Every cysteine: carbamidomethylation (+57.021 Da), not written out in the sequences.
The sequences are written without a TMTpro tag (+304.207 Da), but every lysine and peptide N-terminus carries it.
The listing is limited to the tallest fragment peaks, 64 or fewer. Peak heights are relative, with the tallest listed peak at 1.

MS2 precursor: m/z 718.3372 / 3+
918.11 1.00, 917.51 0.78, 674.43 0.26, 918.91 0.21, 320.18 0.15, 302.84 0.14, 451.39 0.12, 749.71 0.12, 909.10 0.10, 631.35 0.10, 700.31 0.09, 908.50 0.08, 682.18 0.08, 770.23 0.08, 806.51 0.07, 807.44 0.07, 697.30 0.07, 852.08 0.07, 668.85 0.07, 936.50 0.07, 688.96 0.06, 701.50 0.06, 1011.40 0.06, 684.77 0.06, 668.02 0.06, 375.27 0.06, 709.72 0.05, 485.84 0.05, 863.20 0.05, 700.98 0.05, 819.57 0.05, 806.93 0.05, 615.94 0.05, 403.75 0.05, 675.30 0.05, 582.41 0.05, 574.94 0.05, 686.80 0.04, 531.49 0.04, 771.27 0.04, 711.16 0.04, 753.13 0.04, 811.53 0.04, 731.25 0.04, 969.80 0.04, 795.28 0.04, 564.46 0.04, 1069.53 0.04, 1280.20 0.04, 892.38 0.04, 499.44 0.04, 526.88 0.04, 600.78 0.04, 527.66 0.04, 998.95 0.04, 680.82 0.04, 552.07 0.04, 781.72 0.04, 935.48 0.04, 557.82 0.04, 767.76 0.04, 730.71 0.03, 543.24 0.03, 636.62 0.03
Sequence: LLFAGYDDFNCNVWD
Confidence in the match: 0.90
Not ruled out: none close
Chemical formula: C93[13C]7H138N20[15N]2O29S
Matched intensity: 23%
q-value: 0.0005
Source protein: Guanine nucleotide-binding protein G(I)/G(S)/G(T) subunit beta-3 (Gnb3, Q61011)
Position in protein: 284-298
Termini: one end was not made by the enzyme
Order not shown by the fragments: L1-L2, F3-A4, D8-V13, W14-D15
Identified fragments:
ion	m/z
b13^2+	917.51
y2	320.18
b4	749.71
b13-H2O^2+	908.50
b5	806.51
b2	531.49
b6	969.80
y8	1069.53

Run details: This one is from Mus musculus. Peptides were produced with trypsin as the protease. The instrument was Orbitrap Eclipse, and the fragmentation method was CID. Low-resolution MS/MS; allow 0.5 m/z on fragment masses.